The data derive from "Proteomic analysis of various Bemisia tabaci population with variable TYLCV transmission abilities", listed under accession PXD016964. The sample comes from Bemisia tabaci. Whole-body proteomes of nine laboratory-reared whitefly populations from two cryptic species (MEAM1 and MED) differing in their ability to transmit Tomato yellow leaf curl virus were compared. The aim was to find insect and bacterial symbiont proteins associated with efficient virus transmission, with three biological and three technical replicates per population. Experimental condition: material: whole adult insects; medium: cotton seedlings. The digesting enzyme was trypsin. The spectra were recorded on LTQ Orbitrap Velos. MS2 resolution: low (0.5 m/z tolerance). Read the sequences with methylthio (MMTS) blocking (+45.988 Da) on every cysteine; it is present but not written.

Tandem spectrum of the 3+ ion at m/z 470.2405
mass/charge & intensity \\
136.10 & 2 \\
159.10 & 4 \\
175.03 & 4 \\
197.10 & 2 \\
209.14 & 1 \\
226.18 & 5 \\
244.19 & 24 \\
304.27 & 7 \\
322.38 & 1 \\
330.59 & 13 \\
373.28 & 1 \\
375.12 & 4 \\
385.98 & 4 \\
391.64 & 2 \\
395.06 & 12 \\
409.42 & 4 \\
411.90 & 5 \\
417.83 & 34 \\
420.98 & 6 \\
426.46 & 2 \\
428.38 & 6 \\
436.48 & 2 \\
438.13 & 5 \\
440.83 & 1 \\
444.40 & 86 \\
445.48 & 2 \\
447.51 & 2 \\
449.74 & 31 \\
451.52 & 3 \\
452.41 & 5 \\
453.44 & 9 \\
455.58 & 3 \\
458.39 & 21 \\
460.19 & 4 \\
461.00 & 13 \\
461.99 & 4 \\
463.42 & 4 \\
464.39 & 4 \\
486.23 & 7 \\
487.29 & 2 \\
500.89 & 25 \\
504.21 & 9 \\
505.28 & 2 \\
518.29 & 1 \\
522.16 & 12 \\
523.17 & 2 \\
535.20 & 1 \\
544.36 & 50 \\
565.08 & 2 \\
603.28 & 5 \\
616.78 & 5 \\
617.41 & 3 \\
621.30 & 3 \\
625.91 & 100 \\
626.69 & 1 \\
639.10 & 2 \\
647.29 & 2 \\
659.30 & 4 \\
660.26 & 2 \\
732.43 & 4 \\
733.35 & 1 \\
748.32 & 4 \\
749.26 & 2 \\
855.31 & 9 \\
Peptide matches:
#1 GTYSLVEPDGSKR, very strong
Precursor mass error: +0.2 ppm | Intensity explained: 61% | Backbone bonds with an ion: 7 of 12 | Protein match: Cuticle protein (BEMITA_LOCUS4216, A0A9P0FZX9) | Location: 162-174 | Precursor neutral mass: 1407.700 Da | Order not shown by the fragments: G1-T2, P8-K12
Peaks accounted for: y11²⁺ (625.91) | y8²⁺ (444.40) | y10²⁺ (544.36) | y11³⁺ (417.83) | y9²⁺ (500.89) | y6²⁺ (330.59) | y7²⁺ (395.06) | b5 (522.16) | b5-H2O (504.21) | b6-H2O (603.28) | y6 (659.30) | b2 (159.10) | y1 (175.03) | b6 (621.30) | b5 iso1 (523.17) | b5-H2O iso1 (505.28) | y6 iso1 (660.26)